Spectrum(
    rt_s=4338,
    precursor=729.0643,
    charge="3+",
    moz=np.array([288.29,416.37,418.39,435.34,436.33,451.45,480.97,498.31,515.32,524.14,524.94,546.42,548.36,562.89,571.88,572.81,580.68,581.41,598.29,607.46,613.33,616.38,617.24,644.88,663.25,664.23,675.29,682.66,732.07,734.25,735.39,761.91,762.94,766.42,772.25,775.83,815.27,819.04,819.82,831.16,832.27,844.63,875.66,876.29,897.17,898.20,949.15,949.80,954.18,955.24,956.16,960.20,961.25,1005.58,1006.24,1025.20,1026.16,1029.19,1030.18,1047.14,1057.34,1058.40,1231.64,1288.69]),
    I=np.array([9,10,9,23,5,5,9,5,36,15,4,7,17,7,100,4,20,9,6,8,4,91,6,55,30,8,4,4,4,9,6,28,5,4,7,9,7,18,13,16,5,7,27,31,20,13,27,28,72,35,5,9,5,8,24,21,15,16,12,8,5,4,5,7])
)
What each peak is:
m/z 663.25: y5
m/z 734.25: y6
m/z 897.17: y7
m/z 954.18: y8
m/z 1025.20: y9
m/z 613.33: y11(2+)
m/z 675.29: b3
m/z 732.07: b4
m/z 831.16: b5
m/z 960.20: b6
m/z 1047.14: b7
m/z 524.14: b7(2+)
m/z 580.68: b8(2+)
m/z 616.38: b9(2+)
m/z 644.88: b10(2+)
m/z 761.91: b12(2+)
m/z 819.04: b13(2+)
m/z 876.29: b14(2+)
m/z 949.80: b15(2+)
m/z 1006.24: b16(2+)
m/z 1029.19: b7-18
m/z 571.88: b8-18(2+)
m/z 664.23: y5 iso1
m/z 832.27: b5 iso1
m/z 898.20: y7 iso1
m/z 955.24: y8 iso1
m/z 961.25: b6 iso1
m/z 1026.16: y9 iso1
m/z 1030.18: b7-18 iso1
Suggested sequence: [+304.2054]-IQEGVESLAGYADIFLR (0.99)
Mods: an iTRAQ 8-plex tag on the N-terminus
Molecular formula: C92[13C]7H157N24[15N]O30
Intensity explained: 68%
Cleavages seen: 14 of 16
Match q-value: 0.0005
Neutral mass: 2184.171 Da
Residues the ladder does not order: I1-E3

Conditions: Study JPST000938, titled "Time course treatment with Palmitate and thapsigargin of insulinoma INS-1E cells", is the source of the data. In terms of species, the sample is from Rattus rattus. Sample conditions: material: INS-1E insulinoma cells; strain: INS-1E. The sample was digested using trypsin. Acquisition details: instrument LTQ Orbitrap Velos, fragmentation CID. Low-resolution MS/MS; allow 0.5 m/z on fragment masses.